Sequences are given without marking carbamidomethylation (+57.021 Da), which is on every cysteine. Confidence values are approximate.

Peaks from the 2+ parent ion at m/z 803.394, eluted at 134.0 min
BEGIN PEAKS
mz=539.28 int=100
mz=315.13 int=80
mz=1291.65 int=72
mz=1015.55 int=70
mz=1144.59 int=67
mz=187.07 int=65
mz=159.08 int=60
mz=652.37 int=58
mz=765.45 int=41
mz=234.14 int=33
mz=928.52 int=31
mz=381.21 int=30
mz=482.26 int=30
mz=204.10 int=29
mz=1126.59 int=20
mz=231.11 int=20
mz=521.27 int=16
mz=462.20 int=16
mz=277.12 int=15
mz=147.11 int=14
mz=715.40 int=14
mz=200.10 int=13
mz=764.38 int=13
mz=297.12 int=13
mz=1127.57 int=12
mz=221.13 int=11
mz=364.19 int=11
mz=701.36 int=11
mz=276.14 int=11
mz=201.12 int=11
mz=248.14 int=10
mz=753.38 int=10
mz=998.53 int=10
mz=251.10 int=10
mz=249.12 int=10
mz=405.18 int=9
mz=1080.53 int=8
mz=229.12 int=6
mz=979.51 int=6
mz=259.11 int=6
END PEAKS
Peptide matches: {"DAQFESYLLGTFSK": 0.99}
Explained intensity: 90% | Backbone bonds with an ion: 12 of 13 | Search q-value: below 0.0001 | Protein: 1,4-dihydroxy-2-naphthoate octaprenyltransferase (menA, Q6MQB8) | Species: Bdellovibrio bacteriovorus | Precursor neutral mass: 1604.773 Da | Residues the ladder does not order: D1-A2
Ions assigned:
| m/z | ion |
|---|---|
| 539.28 | y5 |
| 315.13 | b3 |
| 1291.65 | y11 |
| 1015.55 | y9 |
| 1144.59 | y10 |
| 187.07 | b2 |
| 159.08 | a2 |
| 652.37 | y6 |
| 765.45 | y7 |
| 234.14 | y2 |
| 928.52 | y8 |
| 381.21 | y3 |
| 482.26 | y4 |
| 1126.59 | y10-H2O |
| 231.11 | int. TF-H2O |
| 521.27 | y5-H2O |
| 462.20 | b4 |
| 277.12 | int. FE |
| 147.11 | y1 |
| 200.10 | int. AQ |
| 297.12 | b3-H2O |
| 221.13 | int. TF-CO |
| 364.19 | y3-NH3 |
| 701.36 | y12-H2O²⁺ |
| 276.14 | int. QF |
| 248.14 | int. QF-CO |
| 998.53 | y9-NH3 |
| 251.10 | int. SY |
| 249.12 | int. TF |
| 405.18 | int. QFE |
| 259.11 | int. FE-H2O |

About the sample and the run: Conditions of this sample: organism: Bdellovibrio bacteriovorus; material: cells; extract: whole cell extract; method: Q Exactive, HCD, 120 min gradient. Protease for the digest: trypsin. Dissociation method: HCD.